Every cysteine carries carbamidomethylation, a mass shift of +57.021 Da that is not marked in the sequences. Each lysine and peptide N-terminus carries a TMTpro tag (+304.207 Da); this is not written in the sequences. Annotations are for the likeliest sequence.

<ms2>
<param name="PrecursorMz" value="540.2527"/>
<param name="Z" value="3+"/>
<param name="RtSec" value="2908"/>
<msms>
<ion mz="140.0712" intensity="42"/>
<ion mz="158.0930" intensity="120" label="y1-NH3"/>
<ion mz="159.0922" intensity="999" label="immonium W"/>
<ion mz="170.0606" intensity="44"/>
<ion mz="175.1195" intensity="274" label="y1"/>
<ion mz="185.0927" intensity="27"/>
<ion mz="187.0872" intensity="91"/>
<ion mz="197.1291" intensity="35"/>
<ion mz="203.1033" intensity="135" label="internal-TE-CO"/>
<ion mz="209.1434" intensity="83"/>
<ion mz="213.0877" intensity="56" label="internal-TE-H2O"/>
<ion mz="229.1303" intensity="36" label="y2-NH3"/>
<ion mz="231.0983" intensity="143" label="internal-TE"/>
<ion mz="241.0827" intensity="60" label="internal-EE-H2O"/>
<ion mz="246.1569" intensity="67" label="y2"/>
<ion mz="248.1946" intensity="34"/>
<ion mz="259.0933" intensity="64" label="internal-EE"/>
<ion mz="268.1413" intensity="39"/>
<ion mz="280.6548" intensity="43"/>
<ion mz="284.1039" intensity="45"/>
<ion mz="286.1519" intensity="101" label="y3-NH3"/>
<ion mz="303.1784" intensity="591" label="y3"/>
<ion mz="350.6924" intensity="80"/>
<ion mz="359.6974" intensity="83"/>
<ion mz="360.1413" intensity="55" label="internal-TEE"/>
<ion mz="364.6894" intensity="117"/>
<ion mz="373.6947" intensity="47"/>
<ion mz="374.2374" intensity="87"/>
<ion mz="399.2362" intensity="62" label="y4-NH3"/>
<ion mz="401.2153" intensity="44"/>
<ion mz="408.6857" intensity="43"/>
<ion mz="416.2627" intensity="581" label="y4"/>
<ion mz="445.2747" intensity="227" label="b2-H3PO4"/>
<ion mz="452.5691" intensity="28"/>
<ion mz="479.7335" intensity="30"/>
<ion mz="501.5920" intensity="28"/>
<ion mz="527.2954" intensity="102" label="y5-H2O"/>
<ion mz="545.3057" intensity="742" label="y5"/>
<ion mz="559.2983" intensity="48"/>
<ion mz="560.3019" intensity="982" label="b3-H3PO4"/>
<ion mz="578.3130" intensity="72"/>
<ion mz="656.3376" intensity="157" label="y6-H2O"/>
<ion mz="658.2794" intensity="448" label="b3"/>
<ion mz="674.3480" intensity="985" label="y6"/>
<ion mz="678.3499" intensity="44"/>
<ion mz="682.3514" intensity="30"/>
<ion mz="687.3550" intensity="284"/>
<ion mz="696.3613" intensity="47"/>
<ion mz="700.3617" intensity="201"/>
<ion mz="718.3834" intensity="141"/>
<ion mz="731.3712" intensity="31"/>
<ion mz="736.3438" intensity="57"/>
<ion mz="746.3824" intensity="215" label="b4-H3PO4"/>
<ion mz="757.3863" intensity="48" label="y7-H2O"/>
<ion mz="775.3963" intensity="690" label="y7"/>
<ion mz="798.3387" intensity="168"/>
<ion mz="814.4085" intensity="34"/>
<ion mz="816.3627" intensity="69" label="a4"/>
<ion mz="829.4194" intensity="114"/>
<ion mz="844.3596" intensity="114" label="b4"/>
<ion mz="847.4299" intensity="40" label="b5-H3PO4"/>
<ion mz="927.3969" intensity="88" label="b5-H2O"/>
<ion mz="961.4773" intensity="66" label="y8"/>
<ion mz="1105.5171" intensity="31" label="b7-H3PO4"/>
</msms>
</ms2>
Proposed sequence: S(+79.97)ADWTEELGAR (confident, 99%)
Modified residues: phosphorylation on S1 | Calculated mass: 1617.7361 Da | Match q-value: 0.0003 | Protein match: Formin-2 (FMN2, Q9NZ56) | Protein positions: 482-492 | Protein's organism: Homo sapiens | Precursor neutral mass: 1617.736 Da | Order taken from the database: S1-D3

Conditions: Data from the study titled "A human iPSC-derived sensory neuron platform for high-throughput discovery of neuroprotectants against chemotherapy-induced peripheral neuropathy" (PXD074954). Origin (species): Homo sapiens. Experimental condition: run type: fraction series; extract: Fe-NTA phosphopeptide enrichment; fraction: 7. Proteins were subjected to digestion with trypsin. Fragment spectra were generated by HCD and measured on Orbitrap Ascend.